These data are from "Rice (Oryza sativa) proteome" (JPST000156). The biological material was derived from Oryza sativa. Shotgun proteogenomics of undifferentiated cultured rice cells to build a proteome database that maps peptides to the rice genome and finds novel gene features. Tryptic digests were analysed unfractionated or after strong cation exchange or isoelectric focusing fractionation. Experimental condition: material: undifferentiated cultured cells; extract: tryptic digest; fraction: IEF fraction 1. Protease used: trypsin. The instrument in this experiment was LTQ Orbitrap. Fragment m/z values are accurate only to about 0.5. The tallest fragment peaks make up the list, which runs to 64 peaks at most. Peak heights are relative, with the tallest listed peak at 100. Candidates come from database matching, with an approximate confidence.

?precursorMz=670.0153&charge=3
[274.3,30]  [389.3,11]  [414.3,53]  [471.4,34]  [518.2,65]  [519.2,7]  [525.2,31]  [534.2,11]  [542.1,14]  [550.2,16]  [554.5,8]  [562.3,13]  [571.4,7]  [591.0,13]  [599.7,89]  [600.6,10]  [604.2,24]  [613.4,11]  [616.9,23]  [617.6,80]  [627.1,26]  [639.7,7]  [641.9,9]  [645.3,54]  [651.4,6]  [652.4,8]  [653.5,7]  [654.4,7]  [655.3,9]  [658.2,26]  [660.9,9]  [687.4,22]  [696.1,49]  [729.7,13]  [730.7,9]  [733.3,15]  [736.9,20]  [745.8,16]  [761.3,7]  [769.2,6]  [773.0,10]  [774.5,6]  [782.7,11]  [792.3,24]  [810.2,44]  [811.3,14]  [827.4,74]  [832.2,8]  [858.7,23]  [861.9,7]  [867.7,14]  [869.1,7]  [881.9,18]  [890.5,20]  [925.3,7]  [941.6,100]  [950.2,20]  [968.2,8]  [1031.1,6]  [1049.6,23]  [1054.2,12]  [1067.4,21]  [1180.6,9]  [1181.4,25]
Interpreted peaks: 274.3 -> y2; 389.3 -> y3; 518.2 -> y4; 827.4 -> y7; 414.3 -> y7²⁺; 941.6 -> y8; 471.4 -> y8²⁺; 571.4 -> y10²⁺; 599.7 -> y11²⁺; 729.7 -> y13²⁺; 890.5 -> y16²⁺; 550.2 -> b5; 968.2 -> b9; 1067.4 -> b10; 534.2 -> b10²⁺; 1181.4 -> b11; 639.7 -> b12²⁺; 696.1 -> b13²⁺; 745.8 -> b14²⁺; 867.7 -> b16²⁺; 645.3 -> b6-H2O; 792.3 -> b7-H2O; 525.2 -> b10-H2O²⁺; 687.4 -> b13-H2O²⁺; 736.9 -> b14-H2O²⁺; 810.2 -> b7 or b15²⁺; 519.2 -> y4 13C
Top candidate: IDFSSIFGTVNPIVEDVR [confident, 99%]
PTMs: none
Formula: C91H142N22O29
Error: -3.6 ppm
Explained intensity: 63%
Bond coverage: 12 of 17
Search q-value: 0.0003
Observed mass: 2007.024 Da
Residues the ladder does not order: I1-D2, F3-S5, I6-F7, V17-R18